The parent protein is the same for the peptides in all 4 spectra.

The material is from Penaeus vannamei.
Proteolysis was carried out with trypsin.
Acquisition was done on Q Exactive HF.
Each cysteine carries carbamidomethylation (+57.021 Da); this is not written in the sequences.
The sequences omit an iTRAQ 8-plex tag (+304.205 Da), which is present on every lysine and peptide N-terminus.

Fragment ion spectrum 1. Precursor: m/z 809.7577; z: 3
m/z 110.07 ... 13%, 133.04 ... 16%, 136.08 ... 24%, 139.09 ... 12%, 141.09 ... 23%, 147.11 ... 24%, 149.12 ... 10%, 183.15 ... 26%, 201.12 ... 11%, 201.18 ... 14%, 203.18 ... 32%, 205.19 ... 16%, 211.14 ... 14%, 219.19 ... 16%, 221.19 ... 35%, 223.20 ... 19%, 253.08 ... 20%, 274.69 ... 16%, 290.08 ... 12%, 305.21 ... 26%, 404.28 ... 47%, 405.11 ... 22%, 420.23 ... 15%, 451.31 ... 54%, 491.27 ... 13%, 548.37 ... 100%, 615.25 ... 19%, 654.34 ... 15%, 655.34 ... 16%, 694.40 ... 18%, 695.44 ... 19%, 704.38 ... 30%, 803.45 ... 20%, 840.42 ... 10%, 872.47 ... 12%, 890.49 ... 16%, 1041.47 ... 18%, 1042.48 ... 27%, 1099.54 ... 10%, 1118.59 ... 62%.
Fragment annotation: y1 +K = 451.31, y2 +P = 548.37, y2²⁺ = 274.69, y3 +F = 695.44, y6 +CED = 1099.54, y8²⁺ +PL = 655.34, b1 +V = 404.28, b4 +GQD = 704.38, b5 +V = 803.45, b6 +S = 890.49, b8 +LD = 1118.59, b6-H2O = 872.47, internal-PL-CO = 183.15, internal-SL = 201.12, internal-PL = 211.14, internal-CE = 290.08, internal-CED = 405.11, internal-PLCED = 615.25, imm. C(cam) = 133.04
Top candidate: VGQDVSLDPLCEDFPK
Estimated probability: 99%
Other possibilities: none in contention

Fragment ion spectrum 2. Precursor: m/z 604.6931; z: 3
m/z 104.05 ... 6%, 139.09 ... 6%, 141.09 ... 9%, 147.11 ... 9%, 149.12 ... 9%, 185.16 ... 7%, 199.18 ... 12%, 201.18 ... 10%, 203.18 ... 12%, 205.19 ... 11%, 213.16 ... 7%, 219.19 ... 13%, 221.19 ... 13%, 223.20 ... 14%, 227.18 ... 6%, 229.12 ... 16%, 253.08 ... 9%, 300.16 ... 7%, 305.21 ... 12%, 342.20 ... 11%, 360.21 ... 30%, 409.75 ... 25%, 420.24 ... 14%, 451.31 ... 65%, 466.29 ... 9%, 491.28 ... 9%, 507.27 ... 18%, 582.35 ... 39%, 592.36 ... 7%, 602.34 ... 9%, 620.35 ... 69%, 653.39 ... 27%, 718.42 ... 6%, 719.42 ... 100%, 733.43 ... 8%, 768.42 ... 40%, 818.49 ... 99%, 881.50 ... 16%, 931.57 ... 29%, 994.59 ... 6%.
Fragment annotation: y1 +K = 451.31, y2 +M = 582.35, y3 +A = 653.39, y4 +N[Deamidated] = 768.42, y5 +I = 881.50, y6 +I = 994.59, b1 +D = 420.24, b2 +S = 507.27, b3 +I = 620.35, b4 +V = 719.42, b5 +V = 818.49, b6 +I = 931.57, b3-H2O = 602.34, a3 = 592.36, internal-IV-CO = 185.16, internal-II-CO = 199.18, internal-IV = 213.16, internal-II = 227.18, internal-IN[Deamidated] = 229.12, internal-IN[Deamidated]A = 300.16, internal-IIN[Deamidated] = 342.20, imm. M = 104.05
Top candidate: DSIVVIIN[Deamidated]AMK
Estimated probability: 99%
Other possibilities: none in contention

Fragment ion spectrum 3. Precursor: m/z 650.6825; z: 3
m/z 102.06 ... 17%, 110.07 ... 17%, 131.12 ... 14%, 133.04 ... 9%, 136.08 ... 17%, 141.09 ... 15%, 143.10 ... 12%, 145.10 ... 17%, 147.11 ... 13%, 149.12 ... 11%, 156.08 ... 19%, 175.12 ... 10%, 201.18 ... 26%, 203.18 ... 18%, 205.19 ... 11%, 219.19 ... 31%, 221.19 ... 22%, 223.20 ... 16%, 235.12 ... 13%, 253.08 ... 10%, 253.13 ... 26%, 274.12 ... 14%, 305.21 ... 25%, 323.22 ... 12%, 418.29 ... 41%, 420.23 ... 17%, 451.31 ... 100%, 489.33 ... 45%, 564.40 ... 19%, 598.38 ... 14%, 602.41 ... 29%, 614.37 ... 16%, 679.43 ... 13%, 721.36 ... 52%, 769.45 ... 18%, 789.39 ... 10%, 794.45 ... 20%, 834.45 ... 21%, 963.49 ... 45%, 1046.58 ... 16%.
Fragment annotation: y1 +K = 451.31, y2 +F = 598.38, y4 +GN = 769.45, b1 +D = 420.23, b4 +ATE = 721.36, b5 +I = 834.45, b6 +E = 963.49, imm. E = 102.06, intact tag = 305.21
Top candidate: DATEIEFAGNFK
Estimated probability: 99%
Other possibilities: none in contention

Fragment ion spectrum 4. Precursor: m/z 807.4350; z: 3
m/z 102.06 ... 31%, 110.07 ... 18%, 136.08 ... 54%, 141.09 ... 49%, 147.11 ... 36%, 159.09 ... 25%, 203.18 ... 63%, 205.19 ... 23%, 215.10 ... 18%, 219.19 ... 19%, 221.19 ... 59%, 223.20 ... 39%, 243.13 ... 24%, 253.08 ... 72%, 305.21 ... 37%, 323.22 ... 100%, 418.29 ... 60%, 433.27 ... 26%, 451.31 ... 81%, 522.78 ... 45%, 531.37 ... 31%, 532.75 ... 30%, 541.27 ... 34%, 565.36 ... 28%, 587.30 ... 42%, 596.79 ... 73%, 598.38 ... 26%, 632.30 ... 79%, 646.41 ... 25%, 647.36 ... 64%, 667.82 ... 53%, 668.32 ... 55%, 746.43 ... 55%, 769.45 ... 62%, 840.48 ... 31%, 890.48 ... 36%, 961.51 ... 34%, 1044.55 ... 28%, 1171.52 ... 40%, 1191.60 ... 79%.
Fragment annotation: y1 +K = 451.31, y2 +F = 598.38, y4 +GN = 769.45, y5 +A = 840.48, b1 +I = 418.29, b2 +I = 531.37, b3 +D = 646.41, b5 +ED = 890.48, b6 +A = 961.51, b8 +TE = 1191.60, b7-H2O = 1044.55, imm. E = 102.06
Top candidate: IIDEDATEIEFAGNFK
Estimated probability: 99%
Other possibilities: none in contention

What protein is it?
Uncharacterized protein (C7M84_002121, A0A423TRU5).

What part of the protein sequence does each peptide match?
IIDEDATEIEFAGNFK (287-302), DATEIEFAGNFK (291-302), DSIVVIINAMK (303-313), VGQDVSLDPLCEDFPK (373-388).

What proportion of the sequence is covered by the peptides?
Residue count: 43 covered of 975 total (4%).